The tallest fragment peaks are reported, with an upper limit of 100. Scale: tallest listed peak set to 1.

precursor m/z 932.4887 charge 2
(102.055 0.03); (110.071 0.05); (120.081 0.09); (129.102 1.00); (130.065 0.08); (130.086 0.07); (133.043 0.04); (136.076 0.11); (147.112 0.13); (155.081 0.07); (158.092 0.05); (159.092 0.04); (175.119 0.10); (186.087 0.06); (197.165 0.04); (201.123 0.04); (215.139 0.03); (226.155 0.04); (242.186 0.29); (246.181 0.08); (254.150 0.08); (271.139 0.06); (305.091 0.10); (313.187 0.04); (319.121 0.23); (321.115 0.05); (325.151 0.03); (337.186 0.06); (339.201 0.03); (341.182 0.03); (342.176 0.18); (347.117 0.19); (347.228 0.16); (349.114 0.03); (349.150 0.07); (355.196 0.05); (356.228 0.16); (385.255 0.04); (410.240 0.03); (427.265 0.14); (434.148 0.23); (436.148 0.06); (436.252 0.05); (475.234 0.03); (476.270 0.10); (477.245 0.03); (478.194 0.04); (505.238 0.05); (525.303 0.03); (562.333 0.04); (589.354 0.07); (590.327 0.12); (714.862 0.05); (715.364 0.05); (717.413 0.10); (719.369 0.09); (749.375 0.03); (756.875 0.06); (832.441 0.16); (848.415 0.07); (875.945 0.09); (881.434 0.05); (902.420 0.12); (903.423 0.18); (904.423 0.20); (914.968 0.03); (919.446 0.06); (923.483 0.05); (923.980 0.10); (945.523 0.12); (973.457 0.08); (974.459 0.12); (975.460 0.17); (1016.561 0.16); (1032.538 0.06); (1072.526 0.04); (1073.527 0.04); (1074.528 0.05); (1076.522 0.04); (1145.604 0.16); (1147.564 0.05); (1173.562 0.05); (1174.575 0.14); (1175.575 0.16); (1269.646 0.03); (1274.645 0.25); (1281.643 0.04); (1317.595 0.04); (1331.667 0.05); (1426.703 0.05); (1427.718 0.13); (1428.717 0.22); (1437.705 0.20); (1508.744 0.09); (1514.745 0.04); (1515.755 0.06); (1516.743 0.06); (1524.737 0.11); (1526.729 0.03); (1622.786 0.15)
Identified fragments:
102.055: immonium E
129.102: y1-H2O
130.086: y1-NH3
136.076: immonium Y
147.112: y1
242.186: b2
246.181: y2
339.201: b3-NH3
347.228: y3
349.150: internal NAY
356.228: b3
410.240: b4-NH3
427.265: b4
476.270: y4
477.245: internal KNAY
478.194: internal NAYE
562.333: a5
589.354: y5
590.327: b5
717.413: y6
719.369: b6
832.441: y7
848.415: b7
875.945: y15++
902.420: b8-NH3
919.446: b8
923.483: parent-H2O++
923.980: parent-NH3++
945.523: y8
1016.561: y9
1032.538: b9
1145.604: y10
1147.564: b10
1274.645: y11
1437.705: y12
1508.744: y13
1622.786: y14
Top candidate: LKNAYEEALDQLETVK (prob. 99%)
Modified residues: none
Molecular formula: C82H134N20O29
Calculated mass: 1862.9626 Da
Error: +0.2 ppm
Share of listed intensity explained: 50%
Backbone bonds with an ion: 15 of 15
Protein's organism: Homo sapiens
Measured neutral mass: 1862.963 Da
Order not fixed by the main ion series: none

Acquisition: Sample species: Homo sapiens. Sample conditions: method: strong cation exchange fractionation; extract: strong cation exchange peptide fraction; fraction: SCX fraction X. The protease here was trypsin. Note that fragmentation was by HCD.